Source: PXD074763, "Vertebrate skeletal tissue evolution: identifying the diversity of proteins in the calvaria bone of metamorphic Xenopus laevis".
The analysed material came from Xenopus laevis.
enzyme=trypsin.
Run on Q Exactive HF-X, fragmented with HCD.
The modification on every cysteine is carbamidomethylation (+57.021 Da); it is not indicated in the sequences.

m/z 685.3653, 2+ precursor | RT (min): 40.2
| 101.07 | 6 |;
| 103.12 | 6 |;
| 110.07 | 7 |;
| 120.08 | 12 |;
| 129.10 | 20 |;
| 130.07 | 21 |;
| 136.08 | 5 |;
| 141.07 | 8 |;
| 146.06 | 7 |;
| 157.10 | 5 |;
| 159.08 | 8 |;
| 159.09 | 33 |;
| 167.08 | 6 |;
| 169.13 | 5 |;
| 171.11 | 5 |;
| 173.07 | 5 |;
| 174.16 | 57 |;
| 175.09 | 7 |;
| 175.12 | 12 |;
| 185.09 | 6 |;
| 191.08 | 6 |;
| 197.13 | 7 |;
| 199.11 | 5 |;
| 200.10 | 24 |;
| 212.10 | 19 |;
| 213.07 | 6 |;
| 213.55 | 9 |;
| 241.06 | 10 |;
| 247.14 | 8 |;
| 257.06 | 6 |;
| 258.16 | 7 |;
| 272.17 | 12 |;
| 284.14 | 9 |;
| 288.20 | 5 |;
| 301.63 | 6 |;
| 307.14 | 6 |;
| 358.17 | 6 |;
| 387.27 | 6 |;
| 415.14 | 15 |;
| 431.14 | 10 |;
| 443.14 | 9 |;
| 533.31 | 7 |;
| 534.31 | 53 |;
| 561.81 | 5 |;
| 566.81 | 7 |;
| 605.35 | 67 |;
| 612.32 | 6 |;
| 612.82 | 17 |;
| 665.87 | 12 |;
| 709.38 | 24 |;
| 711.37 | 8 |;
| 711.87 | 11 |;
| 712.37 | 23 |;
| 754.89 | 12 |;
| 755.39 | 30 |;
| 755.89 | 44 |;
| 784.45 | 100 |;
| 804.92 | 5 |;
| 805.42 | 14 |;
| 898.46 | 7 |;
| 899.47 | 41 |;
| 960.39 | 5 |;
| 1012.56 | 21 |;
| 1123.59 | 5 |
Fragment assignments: 175.12 y1 | 288.20 y2 | 387.27 y3 | 784.45 y6 | 899.47 y7 | 1012.56 y8 | 159.08 b2 | 358.17 b4 | 1123.59 y9-NH3 | 561.81 y9-H2O++ | 141.07 b2-H2O | 212.10 b3-H2O | 101.07 imm Q | 159.09 imm W
Top hit: GTAQIDPNWVIR
Certainty: 99%
Modifications: none
Formula: C61H96N18O18
Calculated mass: 1368.7150 Da
Intensity explained: 29%
Bonds covered: 7 of 11
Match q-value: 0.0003
Neutral mass: 1368.716 Da
Order not fixed by the main ion series: G1-T2, A3-Q4, P7-W9